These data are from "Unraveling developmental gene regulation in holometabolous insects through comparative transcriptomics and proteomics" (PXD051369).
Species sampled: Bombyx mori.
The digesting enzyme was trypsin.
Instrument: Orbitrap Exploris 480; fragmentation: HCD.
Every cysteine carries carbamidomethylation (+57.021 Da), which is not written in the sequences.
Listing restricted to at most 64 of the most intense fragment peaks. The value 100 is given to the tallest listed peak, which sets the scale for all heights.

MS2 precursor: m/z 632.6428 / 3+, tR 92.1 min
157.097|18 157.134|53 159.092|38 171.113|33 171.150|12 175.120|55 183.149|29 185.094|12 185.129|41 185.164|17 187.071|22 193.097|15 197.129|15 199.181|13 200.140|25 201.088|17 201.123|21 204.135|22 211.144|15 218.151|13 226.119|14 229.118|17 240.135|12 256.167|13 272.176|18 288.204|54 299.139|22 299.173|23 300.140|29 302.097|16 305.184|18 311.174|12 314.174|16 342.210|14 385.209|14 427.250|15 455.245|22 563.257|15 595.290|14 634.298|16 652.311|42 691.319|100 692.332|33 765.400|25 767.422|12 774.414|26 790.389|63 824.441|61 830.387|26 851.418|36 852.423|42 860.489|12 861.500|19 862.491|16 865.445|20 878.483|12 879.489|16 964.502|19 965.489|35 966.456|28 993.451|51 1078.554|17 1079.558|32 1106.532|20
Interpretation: GFLHPDYYIVGACDIR
Confidence in the match: 0.99
Runners-up: none in contention
Modifications: only the fixed ones
Formula: C87H126N22O24S
Calculated monoisotopic mass: 1894.9036 Da
Precursor error: +1.6 ppm
Bond coverage: 9 of 15
Protein match: Peptidoglycan recognition protein (A0A8R2QVR9)
Taxon: Bombyx mori
Ion assignments: [(175.120, "y1"), (288.204, "y2"), (455.245, "b4"), (563.257, "y4"), (634.298, "y5"), (691.319, "y6"), (790.389, "y7"), (830.387, "b7"), (993.451, "b8"), (1106.532, "b9")]
Likely also present: ALAELIGPYGMK (2+), giving b2 185.129, b3 256.167, b4 385.209, y5 595.290, y6 652.311, y7 765.400, y8 878.483